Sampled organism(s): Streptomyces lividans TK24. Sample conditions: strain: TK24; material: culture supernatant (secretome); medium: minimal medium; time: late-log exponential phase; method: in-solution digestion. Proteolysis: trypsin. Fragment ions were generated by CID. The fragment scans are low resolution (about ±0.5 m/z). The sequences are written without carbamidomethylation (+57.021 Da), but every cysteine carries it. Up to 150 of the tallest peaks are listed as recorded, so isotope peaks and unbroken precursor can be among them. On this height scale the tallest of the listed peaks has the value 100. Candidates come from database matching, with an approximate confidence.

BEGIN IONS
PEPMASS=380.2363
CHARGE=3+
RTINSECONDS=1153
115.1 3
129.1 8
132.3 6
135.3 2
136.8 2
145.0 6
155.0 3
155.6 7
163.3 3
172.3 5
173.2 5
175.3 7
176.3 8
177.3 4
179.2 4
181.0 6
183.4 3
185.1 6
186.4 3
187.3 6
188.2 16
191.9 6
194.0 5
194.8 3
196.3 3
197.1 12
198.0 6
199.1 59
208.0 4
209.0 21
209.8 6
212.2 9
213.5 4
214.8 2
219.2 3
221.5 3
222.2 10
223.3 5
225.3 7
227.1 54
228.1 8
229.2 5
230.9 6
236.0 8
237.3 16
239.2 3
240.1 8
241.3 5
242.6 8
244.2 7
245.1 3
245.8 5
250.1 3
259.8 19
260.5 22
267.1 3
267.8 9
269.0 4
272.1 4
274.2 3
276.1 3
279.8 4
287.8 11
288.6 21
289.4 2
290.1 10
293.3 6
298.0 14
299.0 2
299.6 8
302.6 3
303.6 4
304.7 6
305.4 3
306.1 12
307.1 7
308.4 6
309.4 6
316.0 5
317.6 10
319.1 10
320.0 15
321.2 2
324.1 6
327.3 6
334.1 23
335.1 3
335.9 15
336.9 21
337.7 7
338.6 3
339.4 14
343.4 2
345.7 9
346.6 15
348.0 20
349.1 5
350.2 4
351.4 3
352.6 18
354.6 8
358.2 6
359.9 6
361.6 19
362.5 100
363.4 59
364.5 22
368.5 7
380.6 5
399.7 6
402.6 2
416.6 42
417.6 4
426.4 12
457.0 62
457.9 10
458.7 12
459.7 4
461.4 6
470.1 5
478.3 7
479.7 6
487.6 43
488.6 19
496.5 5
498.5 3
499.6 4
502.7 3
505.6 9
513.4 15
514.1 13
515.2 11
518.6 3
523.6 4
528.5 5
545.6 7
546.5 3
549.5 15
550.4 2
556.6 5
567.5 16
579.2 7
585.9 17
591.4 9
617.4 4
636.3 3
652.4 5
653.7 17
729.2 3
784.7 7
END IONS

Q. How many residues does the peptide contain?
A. 10 residues long.

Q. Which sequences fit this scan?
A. ILKPAEAQIR, probability 0.98

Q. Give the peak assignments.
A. 362.5 is b_7^2 | 457.0 is y_8^2 | 227.1 is b_4^2 | 487.6 is y_4 | 416.6 is y_3 | 288.6 is y_2 | 488.6 is y_4 13C | 426.4 is b_8^2 | 784.7 is y_7 | 417.6 is y_3 13C | 523.6 is b_5

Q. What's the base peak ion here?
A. The peak at m/z 362.5 comes from b_7^2, that is, the first 7 residues (ILKPAEA), charge 2+.

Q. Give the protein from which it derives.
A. Secreted protein (SLIV_26635, A0ABM5R7G7), residues 325 to 334.